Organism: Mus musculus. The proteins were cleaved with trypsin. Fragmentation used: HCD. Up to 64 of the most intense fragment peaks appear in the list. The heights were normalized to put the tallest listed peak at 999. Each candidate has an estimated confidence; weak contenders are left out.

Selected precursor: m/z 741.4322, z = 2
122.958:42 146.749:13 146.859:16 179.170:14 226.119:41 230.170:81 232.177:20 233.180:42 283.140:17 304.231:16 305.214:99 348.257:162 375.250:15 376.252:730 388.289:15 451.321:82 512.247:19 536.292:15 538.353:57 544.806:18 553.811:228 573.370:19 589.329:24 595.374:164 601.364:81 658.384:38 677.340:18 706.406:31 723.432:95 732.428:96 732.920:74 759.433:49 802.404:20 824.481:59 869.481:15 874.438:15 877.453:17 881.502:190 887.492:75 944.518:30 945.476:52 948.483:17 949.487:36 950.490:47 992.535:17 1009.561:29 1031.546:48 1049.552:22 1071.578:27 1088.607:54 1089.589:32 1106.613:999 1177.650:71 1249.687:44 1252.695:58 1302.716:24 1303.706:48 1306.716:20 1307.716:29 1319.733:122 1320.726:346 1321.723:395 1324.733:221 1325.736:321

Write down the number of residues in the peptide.
Residue count: 9.

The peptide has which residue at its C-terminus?
Lysine, K.

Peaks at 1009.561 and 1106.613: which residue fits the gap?
They sit 97.052 apart, and that matches proline (P) (residue mass 97.053).

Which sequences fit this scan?
[TMTpro]-APQGTQGSK[TMTpro]
Confidence: high

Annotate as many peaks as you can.
226.12 (internal PQ); 283.14 (internal PQG); 305.21 (intact tag); 348.26 (a1); 376.25 (b1); 451.32 (y1); 512.25 (internal PQGTQ); 538.35 (y2); 544.81 (y8-18^2); 553.81 (y8^2); 573.37 (a3); 595.37 (y3); 601.36 (b3); 658.38 (b4); 706.41 (y4-17); 723.43 (y4); 732.43 (precursor-18^2); 732.92 (precursor-17^2); 759.43 (b5); 824.48 (y5); 869.48 (b6-18); 881.50 (y6); 887.49 (b6); 944.52 (b7); 992.54 (y7-17); 1009.56 (y7); 1031.55 (b8); 1088.61 (y8-18); 1089.59 (y8-17); 1106.61 (y8)

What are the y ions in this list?
y1, y2, y3, y4, y5, y6, y7 and y8.

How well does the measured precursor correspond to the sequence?
The deviation from the calculated m/z of 741.4320 is +0.2 ppm.